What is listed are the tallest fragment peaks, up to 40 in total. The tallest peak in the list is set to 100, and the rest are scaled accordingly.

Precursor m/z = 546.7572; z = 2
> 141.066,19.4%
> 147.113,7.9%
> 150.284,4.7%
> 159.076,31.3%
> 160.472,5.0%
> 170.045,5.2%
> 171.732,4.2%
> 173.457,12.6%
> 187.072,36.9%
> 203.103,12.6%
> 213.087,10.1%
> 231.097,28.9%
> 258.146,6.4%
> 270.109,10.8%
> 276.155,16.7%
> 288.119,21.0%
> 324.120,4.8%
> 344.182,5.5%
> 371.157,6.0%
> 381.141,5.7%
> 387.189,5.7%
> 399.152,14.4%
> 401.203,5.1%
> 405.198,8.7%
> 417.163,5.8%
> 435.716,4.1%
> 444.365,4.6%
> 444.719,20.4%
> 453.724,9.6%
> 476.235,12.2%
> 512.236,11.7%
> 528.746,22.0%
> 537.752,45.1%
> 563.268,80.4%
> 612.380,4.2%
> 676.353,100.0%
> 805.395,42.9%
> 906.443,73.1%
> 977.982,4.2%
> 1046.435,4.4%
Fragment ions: 676.35 [y6], 563.27 [y5], 906.44 [y8], 537.75 [precursor-H2O^2+], 805.40 [y7], 187.07 [b2], 159.08 [a2], 231.10 [internal-ET], 288.12 [b3], 444.72 [y8-H2O^2+], 276.16 [y2], 399.15 [b4-H2O], 203.10 [internal-ET-CO], 476.24 [y4], 512.24 [b5-H2O], 270.11 [b3-H2O], 213.09 [internal-ET-H2O], 453.72 [y8^2+], 405.20 [y3], 147.11 [y1], 258.15 [y2-H2O], 417.16 [b4], 387.19 [y3-H2O], 344.18 [internal-TEL], 401.20 [internal-ELSA]
Possible identities: {"GETELSAEEK": "secure"}
PTMs: none; Calculated mass: 1091.4982 Da; Cleavages seen: 8 of 9; Source protein: DNA-directed RNA polymerase subunit beta (rpoB, Q3ZX01); Protein positions: 819-828; Measured neutral mass: 1091.500 Da; Residues the ladder does not order: G1-E2

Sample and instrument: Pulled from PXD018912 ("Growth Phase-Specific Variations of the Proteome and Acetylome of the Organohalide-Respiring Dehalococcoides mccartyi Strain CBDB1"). Organism of origin: Dehalococcoides mccartyi CBDB1. Sample details: strain: CBDB1; material: cells; medium: carbonate-buffered synthetic medium with acetate, hydrogen and 1,2,3-trichlorobenzene. Enzyme used for proteolysis: trypsin.